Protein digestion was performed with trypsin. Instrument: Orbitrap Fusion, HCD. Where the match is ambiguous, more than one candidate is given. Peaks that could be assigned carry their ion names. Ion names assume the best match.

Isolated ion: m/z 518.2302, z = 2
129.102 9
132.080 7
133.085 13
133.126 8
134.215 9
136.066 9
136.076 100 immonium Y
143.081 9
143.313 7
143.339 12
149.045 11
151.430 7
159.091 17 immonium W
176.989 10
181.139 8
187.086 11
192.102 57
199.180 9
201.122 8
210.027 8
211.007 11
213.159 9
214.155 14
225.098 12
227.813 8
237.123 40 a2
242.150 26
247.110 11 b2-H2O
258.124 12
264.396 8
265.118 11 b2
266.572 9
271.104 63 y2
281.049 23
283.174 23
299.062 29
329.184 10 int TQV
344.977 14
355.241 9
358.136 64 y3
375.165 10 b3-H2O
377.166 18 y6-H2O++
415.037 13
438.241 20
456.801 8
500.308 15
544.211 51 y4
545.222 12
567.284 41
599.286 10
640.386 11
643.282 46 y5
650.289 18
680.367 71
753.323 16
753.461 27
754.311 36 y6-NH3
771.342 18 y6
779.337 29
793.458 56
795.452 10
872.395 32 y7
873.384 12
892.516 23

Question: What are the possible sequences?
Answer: YTQVWSHD (0.99)

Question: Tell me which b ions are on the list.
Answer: b2.